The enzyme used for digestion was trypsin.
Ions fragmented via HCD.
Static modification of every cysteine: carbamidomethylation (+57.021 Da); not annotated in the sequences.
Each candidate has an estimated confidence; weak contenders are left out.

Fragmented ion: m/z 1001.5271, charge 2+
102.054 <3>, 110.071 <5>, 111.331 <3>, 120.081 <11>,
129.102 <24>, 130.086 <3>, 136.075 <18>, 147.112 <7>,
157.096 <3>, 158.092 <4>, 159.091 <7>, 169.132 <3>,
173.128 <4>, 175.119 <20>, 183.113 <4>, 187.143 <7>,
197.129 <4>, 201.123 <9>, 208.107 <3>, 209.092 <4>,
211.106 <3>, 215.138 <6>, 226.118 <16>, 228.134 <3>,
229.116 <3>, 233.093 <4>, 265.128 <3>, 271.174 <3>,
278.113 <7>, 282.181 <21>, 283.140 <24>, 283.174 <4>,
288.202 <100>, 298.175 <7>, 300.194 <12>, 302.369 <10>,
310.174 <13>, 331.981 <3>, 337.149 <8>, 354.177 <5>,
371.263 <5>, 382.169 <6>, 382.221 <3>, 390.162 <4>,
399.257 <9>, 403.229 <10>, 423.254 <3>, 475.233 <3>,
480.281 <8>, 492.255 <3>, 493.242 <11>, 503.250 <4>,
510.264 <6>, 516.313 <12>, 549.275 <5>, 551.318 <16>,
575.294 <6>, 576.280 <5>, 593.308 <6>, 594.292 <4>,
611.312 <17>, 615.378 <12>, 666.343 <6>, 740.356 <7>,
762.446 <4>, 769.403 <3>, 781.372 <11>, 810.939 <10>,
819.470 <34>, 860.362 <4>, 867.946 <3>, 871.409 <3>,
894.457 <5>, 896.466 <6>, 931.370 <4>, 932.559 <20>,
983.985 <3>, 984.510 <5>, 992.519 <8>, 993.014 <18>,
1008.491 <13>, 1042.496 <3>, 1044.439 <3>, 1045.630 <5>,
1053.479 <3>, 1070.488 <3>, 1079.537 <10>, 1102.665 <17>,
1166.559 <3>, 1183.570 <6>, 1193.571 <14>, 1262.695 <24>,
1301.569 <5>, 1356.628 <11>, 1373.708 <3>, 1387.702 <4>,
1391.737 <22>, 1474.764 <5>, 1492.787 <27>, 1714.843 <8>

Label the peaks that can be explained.
y1 175.119, y2 288.202, y3 403.229, y4 516.313, y5 615.378, y6 762.446, y7 819.470, y8 932.559, y9 1045.630, y10 1102.665, y11 1262.695, y12 1391.737, y13 1492.787, y14++ 810.939, y15++ 867.946, y16++ 896.466, b2 211.106, b4 382.169, b5 510.264, b6 611.312, b7 740.356, b10 1070.488, b11 1183.570, b16 1714.843, y1-NH3 158.092, y2-NH3 271.174, y12-H2O 1373.708, y13-H2O 1474.764, b5-H2O 492.255, b5-NH3 493.242, b6-H2O 593.308, b6-NH3 594.292, b10-NH3 1053.479, b11-NH3 1166.559, a2 183.113, a4 354.177, a10 1042.496, precursor-H2O++ 992.519, precursor-NH3++ 993.014, int VG-CO 129.102, int VG 157.096, int LD 229.116, imm E 102.054, imm F 120.081

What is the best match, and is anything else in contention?
#1 (pyro)-QVGNKTECGLLGFVLDLR (very high, 99%)
Probably co-isolated: ISVVWNDDDSSTLTIYNANIDDAGIYK (3+), giving y1 147.112, b2 201.123, b3 300.194, y2 310.174, b4 399.257, y3 423.254, y4 480.281, y5 551.318, y6 666.343, y7 781.372, y8 894.457, y9 1008.491, y10 1079.537, y11 1193.571, y12 1356.628